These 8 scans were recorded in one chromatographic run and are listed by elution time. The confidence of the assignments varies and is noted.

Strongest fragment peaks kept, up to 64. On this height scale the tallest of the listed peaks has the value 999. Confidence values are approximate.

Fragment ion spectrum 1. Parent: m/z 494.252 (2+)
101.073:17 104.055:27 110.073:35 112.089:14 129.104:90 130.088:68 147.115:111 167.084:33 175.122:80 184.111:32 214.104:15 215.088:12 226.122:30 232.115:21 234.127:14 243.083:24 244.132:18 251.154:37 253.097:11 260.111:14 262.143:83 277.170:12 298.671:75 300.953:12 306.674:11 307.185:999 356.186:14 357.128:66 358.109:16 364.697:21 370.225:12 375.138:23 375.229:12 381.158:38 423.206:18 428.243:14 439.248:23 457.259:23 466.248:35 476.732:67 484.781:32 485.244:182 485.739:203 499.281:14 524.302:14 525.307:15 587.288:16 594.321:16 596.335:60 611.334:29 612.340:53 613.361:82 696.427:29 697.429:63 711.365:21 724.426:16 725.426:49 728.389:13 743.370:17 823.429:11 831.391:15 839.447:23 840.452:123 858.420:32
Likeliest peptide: QMDPANRR [unlikely]
Precursor neutral mass: 986.489 Da
Peaks accounted for: y5(2+) at 307.19, prec-NH3(2+) at 485.74, prec-H2O(2+) at 485.24, y5 at 613.36, y1 at 175.12, y5-NH3(2+) at 298.67, b3-H2O at 357.13, y5-NH3 at 596.34, imm M at 104.06, b2-NH3 at 243.08, int(PANR) at 439.25, b3 at 375.14, y6-NH3 at 711.37, y6(2+) at 364.70, a2 at 232.12, a1 at 101.07, b3-NH3 at 358.11, imm R-NH3 at 112.09, y3-NH3 at 428.24, y4-NH3 at 499.28, y6-NH3(2+) at 356.19, b2 at 260.11, y6 at 728.39

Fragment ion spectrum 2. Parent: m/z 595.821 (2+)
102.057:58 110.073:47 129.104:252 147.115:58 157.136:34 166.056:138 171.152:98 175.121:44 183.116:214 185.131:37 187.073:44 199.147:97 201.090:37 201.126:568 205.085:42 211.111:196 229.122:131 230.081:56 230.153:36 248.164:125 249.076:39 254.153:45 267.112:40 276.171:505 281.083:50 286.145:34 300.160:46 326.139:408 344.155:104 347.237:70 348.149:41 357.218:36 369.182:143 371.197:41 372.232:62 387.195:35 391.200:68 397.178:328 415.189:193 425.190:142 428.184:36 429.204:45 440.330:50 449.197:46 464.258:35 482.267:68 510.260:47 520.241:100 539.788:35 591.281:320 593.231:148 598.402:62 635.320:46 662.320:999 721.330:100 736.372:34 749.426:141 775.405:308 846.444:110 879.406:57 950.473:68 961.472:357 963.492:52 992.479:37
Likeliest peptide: KVVISAPASGDM[+15.9949] [possible]
Precursor neutral mass: 1189.627 Da
Peaks accounted for: y6 at 593.23, y1 at 166.06, b6 at 598.40, y1-CH4SO at 102.06, y2 at 281.08, b4 at 440.33

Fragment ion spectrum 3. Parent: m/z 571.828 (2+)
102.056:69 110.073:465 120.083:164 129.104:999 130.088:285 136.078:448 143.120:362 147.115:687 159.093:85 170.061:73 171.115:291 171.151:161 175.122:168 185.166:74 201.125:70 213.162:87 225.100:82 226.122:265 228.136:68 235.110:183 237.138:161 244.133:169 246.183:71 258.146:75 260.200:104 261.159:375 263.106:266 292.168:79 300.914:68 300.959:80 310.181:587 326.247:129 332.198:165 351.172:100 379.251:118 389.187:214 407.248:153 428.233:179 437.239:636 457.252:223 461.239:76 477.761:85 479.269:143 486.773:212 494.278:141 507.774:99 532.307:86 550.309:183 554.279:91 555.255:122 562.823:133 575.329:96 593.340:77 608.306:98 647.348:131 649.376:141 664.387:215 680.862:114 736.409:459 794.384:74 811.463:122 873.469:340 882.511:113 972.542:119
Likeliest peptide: GIVHSVAFANK [confident]
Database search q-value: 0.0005 | Species: Brochothrix thermosphacta | Precursor neutral mass: 1141.641 Da
Peaks accounted for: y1-H2O at 129.10, y1 at 147.12, y8(2+) at 437.24, imm H at 110.07, y7 at 736.41, y2 at 261.16, a2 at 143.12, y8 at 873.47, b2 at 171.12, y1-NH3 at 130.09, b7 at 664.39, y9(2+) at 486.77, y5 at 550.31, y8-H2O(2+) at 428.23, y2-NH3 at 244.13, y3 at 332.20, imm F at 120.08, int(VH) at 237.14, b4 at 407.25, y4 at 479.27, b5 at 494.28, y6 at 649.38, prec-H2O(2+) at 562.82, b8 at 811.46, y9 at 972.54, a4 at 379.25, int(IV) at 213.16, int(HS) at 225.10, int(IV-CO) at 185.17

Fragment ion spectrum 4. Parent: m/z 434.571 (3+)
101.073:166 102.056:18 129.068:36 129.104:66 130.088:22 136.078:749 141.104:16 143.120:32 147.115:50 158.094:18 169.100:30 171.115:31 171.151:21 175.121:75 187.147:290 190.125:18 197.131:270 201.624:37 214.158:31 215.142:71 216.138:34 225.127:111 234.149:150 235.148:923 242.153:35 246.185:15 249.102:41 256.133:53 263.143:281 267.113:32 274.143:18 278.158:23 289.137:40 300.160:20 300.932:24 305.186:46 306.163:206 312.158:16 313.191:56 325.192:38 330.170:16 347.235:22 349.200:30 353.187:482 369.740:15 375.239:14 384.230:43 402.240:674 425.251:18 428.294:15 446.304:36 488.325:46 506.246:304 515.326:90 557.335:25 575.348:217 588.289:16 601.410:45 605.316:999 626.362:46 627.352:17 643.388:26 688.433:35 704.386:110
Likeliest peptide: unassigned
Precursor neutral mass: 1300.691 Da

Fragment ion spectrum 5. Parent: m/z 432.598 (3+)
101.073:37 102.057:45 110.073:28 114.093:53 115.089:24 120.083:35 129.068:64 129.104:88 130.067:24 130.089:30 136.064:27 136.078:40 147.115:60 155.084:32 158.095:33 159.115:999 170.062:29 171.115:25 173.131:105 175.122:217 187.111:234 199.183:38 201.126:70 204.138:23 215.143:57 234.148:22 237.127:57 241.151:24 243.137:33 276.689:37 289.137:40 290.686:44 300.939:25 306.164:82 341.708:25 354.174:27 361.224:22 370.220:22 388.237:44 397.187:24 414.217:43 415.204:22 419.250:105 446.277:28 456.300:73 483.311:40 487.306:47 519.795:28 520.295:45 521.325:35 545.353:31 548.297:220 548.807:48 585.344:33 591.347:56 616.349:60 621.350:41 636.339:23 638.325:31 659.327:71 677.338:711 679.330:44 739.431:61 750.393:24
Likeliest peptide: LNRVPVEVVNR isolated at M+1 [probable]
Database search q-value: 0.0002 | Species: Brochothrix thermosphacta | Precursor neutral mass: 1294.772 Da (M+1 peak)
Peaks accounted for: y1 at 175.12, y5 at 616.35, y10(2+) at 591.35, y4 at 487.31, imm E at 102.06, y3 at 388.24, b5(2+) at 290.69, b4 at 483.31, y1-NH3 at 158.10

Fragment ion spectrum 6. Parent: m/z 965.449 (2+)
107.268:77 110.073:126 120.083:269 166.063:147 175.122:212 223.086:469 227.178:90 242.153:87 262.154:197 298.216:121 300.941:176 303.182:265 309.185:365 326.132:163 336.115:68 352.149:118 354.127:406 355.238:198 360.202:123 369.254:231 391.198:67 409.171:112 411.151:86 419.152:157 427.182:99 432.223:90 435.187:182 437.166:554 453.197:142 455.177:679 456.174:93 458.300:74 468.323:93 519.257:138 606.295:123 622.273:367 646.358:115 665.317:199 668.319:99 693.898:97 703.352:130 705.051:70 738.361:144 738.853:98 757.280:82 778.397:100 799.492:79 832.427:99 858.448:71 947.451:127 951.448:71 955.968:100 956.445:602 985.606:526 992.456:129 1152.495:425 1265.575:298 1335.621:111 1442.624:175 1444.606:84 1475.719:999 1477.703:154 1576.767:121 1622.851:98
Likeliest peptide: [+27.9949]-HGMTPIIC[+57.0215]C[+57.0215]GETLEQR [probable]
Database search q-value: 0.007 | Species: Brochothrix thermosphacta | Precursor neutral mass: 1928.883 Da
Peaks accounted for: y12 at 1475.72, b4 at 455.18, prec-H2O(2+) at 956.45, b4-H2O at 437.17, b2 at 223.09, y9 at 1152.50, b3 at 354.13, y10 at 1265.58, y2 at 303.18, y1 at 175.12, b6 at 665.32, a3 at 326.13, b1 at 166.06, y12(2+) at 738.36, y8 at 992.46, imm H at 110.07, y13 at 1576.77, y5 at 646.36, b7 at 778.40, a4 at 427.18, y7 at 832.43, y3 at 432.22, int(II) at 227.18, b3-H2O at 336.12

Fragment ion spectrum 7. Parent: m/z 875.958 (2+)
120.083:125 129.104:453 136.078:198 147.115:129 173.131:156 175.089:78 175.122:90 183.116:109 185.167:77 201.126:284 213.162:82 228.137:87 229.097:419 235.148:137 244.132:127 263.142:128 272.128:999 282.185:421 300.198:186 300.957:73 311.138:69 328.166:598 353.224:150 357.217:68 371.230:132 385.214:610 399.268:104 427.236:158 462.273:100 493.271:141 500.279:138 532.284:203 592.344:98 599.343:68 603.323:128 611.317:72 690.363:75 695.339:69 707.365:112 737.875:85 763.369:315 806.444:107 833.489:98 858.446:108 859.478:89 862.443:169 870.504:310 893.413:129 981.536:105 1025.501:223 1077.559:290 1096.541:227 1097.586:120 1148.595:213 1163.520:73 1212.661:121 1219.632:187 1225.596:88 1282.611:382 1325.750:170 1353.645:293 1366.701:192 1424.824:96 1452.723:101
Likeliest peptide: [+57.0215]-VDIFAAGDVVDVTGTSK [likely]
Precursor neutral mass: 1749.901 Da
Peaks accounted for: b2 at 272.13, b3 at 385.21, a1 at 129.10, y11 at 1077.56, y12 at 1148.60, b4 at 532.28, y14 at 1366.70, y13 at 1219.63, y5 at 493.27, y1 at 147.12, b5 at 603.32, a2 at 244.13, imm F at 120.08, y7 at 707.37, y8 at 806.44, y6 at 592.34, a3 at 357.22

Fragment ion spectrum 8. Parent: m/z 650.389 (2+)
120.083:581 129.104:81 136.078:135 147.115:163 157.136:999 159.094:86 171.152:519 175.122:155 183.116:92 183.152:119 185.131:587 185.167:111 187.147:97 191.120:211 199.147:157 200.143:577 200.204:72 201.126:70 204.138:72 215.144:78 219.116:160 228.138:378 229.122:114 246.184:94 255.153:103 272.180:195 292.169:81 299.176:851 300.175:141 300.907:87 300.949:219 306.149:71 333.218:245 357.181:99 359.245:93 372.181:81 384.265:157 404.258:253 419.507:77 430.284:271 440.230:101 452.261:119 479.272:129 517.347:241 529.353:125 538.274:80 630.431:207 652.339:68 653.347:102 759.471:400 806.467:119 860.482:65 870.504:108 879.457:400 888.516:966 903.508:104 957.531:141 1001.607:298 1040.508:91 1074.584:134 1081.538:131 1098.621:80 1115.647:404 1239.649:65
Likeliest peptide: unidentified
Precursor neutral mass: 1298.763 Da

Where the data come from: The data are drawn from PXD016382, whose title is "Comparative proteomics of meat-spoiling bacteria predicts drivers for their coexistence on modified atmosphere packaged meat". Recorded for this sample: material: bacterial cells; medium: meat simulation medium; time: exponential growth phase. Peptides were produced with trypsin as the protease. The instrument in this experiment was Q Exactive HF-X; ions were fragmented by HCD.